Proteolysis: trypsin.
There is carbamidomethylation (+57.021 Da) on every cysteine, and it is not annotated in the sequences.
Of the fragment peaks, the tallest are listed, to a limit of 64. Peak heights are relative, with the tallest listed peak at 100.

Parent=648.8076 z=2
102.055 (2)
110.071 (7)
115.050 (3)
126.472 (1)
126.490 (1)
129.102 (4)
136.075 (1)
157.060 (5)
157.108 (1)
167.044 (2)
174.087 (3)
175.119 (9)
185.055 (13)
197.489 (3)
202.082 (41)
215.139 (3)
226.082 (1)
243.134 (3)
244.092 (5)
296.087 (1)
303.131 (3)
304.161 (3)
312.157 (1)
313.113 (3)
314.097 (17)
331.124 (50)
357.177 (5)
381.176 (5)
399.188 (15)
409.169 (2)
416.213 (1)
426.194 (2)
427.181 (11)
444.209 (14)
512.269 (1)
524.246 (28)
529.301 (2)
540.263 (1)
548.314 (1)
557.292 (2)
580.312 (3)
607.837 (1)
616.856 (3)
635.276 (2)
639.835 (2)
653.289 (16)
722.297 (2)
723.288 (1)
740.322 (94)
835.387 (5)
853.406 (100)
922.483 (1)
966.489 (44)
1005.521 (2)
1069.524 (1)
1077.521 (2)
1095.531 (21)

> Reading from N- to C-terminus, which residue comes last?
R (arginine).

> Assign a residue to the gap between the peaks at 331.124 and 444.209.
The gap amounts to 113.085; the matching residue is leucine or isoleucine (L/I) at residue mass 113.084.

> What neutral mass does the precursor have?
(m/z − 1.00728) × 2 = 1295.601 Da.

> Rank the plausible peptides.
SNELLSEGYER, probability 99%

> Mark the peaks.
175.12 -> y1+ +R | 304.16 -> y2+ +E | 524.25 -> y4+ +GY | 653.29 -> y5+ +E | 740.32 -> y6+ +S | 853.41 -> y7+ +L | 966.49 -> y8+ +L | 1095.53 -> y9+ +E | 202.08 -> b2+ +SN | 331.12 -> b3+ +E | 444.21 -> b4+ +L | 557.29 -> b5+ +L | 157.11 -> y1-H2O+ | 635.28 -> y5-H2O+ | 723.29 -> y6-NH3+ | 835.39 -> y7-H2O+ | 1077.52 -> y9-H2O+ | 185.06 -> b2-NH3+ | 313.11 -> b3-H2O+ | 314.10 -> b3-NH3+ | 426.19 -> b4-H2O+ | 427.18 -> b4-NH3+ | 540.26 -> b5-NH3+ | 174.09 -> a2+ | 303.13 -> a3+ | 416.21 -> a4+ | 529.30 -> a5+ | 215.14 -> EL-CO internal | 226.08 -> NE-H2O internal | 243.13 -> EL internal | 244.09 -> NE internal | 357.18 -> NEL internal | 102.06 -> imm. E | 136.08 -> imm. Y

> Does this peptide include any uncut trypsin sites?
No, none.

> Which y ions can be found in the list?
y1, y2, y4, y5, y6, y7, y8 and y9.

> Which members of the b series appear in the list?
b2, b3, b4 and b5.

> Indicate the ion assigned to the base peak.
Peak m/z 853.406 -> y7+: the last 7 residues (LSEGYER), charge 1+.